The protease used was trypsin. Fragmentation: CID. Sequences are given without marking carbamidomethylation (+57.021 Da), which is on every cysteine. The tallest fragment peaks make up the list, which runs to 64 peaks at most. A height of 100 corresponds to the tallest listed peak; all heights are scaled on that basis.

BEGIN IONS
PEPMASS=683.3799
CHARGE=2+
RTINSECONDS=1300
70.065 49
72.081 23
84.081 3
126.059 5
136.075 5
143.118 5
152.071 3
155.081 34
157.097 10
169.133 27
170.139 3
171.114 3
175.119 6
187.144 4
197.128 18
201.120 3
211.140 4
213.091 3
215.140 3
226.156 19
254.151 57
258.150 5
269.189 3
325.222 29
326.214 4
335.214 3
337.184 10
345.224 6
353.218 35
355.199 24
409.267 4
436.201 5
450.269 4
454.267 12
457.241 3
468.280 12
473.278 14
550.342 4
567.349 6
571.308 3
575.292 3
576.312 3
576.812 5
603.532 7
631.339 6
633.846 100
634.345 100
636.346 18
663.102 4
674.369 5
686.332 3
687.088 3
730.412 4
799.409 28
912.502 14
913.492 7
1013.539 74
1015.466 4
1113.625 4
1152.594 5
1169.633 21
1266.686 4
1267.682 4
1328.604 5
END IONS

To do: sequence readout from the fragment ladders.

The precursor ion (m/z 683.3799, charge 2+) has a neutral mass of 1364.745 Da.

y series | from C-terminus | start H2O + H+ (19.018):
y1 175.119: +156.101 = R
y3 345.224: +170.105 = possibly A + V, or G + L/I
y4 473.278: +128.054 = Q
y5 636.346: +163.068 = Y
y6 799.409: +163.063 = Y
y7 912.502: +113.093 = L/I
y8 1013.539: +101.037 = T
y? 1169.633: +156.094 = possibly R, or G + V
y? 1266.686: +97.053 = P
The whole peptide (MH+) lies 99.07 above the last y ion, matching V

Here is the b series, read from the N-terminus and starting from a proton (1.007):
b2 197.128: +196.121 = possibly P + V
b3 254.151: +57.023 = G
b4 353.218: +99.067 = V
b5 454.267: +101.049 = T
b6 567.349: +113.082 = L/I
b7 730.412: +163.063 = Y

Result: VPGVTLYYQ[gap 170.105]R, incomplete where a mass is shown. L is written for L/I.

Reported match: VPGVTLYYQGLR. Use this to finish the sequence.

GL accounts for the 170.105 gap (calc. 170.106).
The peptide's calculated mass is 1364.745 Da.

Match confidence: very high
Ion assignments:
70.07	immonium P
72.08	immonium V
136.08	immonium Y
143.12	internal GL-CO
155.08	internal PG
157.10	internal GV
169.13	a(2)
171.11	internal GL
175.12	y(1)
187.14	internal TL-CO
197.13	b(2)
215.14	internal TL
226.16	a(3)
254.15	b(3)
325.22	a(4)
345.22	y(3)
353.22	b(4)
355.20	internal PGVT
454.27	b(5)
468.28	internal PGVTL
473.28	y(4)
567.35	b(6)
576.31	y(10)-H2O^2+
576.81	y(10)-NH3^2+
633.85	y(11)^2+
634.35	y(11)^2+ M+1
636.35	y(5)
674.37	precursor-H2O^2+
730.41	b(7)
799.41	y(6)
912.50	y(7)
1013.54	y(8)
1152.59	y(10)-NH3
1169.63	y(10)
1266.69	y(11)
1267.68	y(11) M+1